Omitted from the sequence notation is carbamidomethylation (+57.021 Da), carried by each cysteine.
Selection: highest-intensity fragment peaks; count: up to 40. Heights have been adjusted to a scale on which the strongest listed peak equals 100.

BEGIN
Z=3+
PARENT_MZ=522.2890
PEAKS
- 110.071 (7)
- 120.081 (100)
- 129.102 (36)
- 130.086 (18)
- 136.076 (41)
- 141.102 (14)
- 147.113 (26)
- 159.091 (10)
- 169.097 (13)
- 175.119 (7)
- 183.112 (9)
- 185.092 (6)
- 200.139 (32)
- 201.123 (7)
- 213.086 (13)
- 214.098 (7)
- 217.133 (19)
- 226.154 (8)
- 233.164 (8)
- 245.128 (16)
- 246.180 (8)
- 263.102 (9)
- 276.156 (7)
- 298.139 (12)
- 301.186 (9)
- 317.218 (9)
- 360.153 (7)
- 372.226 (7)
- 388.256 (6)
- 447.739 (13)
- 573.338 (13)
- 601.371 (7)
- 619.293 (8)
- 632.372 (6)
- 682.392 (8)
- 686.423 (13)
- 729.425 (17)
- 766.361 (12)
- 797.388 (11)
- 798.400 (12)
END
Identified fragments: 147.113 = y1 +K; 276.156 = y2 +E; 619.293 = y5 +DEV; 766.361 = y6 +F; 226.154 = b2 +KP; 573.338 = b5 +FSI; 686.423 = b6 +L; 129.102 = y1-H2O; 130.086 = y1-NH3; 120.081 = imm. F
Proposed sequence: KPFSILLFDEVEK - 99%
Formula: C75H117N15O21
Monoisotopic mass: 1563.8548 Da
Backbone bonds with an ion: 7 of 12
Organism: Neurospora crassa

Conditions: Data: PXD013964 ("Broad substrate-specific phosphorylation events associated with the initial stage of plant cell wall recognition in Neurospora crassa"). The biological source of the sample is Neurospora crassa. Sample details: strain: FGSC 2489; genotype: wild type; medium: Vogel's salts, pre-grown on 2% sucrose; treatment: glucomannodextrins; dose: 2 mM; time: 2 minute. The protein sample was treated with trypsin for digestion. Acquired on Q Exactive.